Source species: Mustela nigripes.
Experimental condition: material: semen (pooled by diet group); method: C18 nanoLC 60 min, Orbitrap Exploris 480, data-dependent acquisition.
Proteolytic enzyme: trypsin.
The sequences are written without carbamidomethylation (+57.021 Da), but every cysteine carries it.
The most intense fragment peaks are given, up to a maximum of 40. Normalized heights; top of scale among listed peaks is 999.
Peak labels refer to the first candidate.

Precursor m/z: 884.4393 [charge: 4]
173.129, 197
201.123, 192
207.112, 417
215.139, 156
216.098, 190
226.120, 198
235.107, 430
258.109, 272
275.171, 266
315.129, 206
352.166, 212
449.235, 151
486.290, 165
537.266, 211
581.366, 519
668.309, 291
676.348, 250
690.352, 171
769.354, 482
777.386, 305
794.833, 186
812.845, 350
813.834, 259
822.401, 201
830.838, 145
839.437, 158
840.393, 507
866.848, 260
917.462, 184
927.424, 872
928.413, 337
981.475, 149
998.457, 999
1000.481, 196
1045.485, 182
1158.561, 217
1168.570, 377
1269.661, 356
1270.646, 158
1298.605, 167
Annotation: 275.171 [y(3) +GAK], 537.266 [y(5) +FD], 668.309 [y(6) +M], 769.354 [y(7) +T], 840.393 [y(8) +A], 927.424 [y(9) +S], 998.457 [y(10) +A], 1168.570 [y(12) +GI], 235.107 [b(2) +AY], 449.235 [b(4) +LT], 839.437 [b(7) +NLY], 201.123 [y(2)-NH3], 822.401 [b(7)-NH3], 207.112 [a(2)], 215.139 [int. LT], 216.098 [int. TN], 258.109 [int. QE], 315.129 [int. QEG]
Proposed sequence: AYLTNLYLSADSEKVQEAIQEGIASATMFDGAK
Posterior probability: 90%
Could also be: none in contention
Modifications: none | Mass error: +1.3 ppm | Intensity explained: 55% | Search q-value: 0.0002 | Protein match: 5'-nucleotidase, cytosolic IB (NT5C1B, M3YQF0) | Location: 441-473 | Measured neutral mass: 3533.728 Da | Residues the ladder does not order: A1-Y2, L3-T4, N5-Y7, L8-E21, G22-I23, F29-D30, G31-K33